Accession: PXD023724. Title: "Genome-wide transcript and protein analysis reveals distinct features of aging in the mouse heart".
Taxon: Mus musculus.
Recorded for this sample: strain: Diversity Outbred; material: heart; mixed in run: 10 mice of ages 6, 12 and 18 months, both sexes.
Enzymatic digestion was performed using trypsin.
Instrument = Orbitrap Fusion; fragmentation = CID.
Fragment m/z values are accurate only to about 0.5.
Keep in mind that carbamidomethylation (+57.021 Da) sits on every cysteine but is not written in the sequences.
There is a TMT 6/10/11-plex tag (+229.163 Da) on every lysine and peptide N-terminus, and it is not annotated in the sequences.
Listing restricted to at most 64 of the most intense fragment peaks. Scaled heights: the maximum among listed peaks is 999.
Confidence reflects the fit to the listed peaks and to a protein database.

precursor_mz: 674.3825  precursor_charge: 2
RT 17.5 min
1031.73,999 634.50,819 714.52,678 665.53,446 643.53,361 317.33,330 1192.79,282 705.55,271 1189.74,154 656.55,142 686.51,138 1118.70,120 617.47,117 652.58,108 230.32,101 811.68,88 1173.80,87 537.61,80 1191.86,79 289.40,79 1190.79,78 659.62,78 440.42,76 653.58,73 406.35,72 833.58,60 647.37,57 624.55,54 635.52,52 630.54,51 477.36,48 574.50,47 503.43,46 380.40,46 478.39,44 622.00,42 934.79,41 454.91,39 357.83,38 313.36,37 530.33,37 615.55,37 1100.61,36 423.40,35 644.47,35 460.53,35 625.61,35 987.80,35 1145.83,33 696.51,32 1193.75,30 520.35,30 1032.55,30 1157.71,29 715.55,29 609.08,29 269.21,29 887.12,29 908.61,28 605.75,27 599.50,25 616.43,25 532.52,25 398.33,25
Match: SPTQAPPPPAR (firm, 99%)
Modified residues: only the fixed ones; Formula: C57[13C]4H99N16[15N]O17; Backbone bonds with an ion: 8 of 10; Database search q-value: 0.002; Taxon: Mus musculus; Neutral mass: 1346.750 Da; Order not shown by the fragments: P8-A10
Annotated peaks: a1 (289.40), b1 (317.33), y4-NH3 (423.40), y4 (440.42), y5-NH3 (520.35), y5 (537.61), a4 (615.55), y6-NH3 (617.47), y6 (634.50), y6+i (635.52), b4 (643.53), b4+i (644.47), precursor-H2O²⁺ (665.53), a5 (686.51), b5-H2O (696.51), y7 (705.55), b5 (714.52), b5+i (715.55), b6 (811.68), y8 (833.58), b7 (908.61), y9 (934.79), y10 (1031.73), y10+i (1032.55), a10 (1145.83), b10 (1173.80)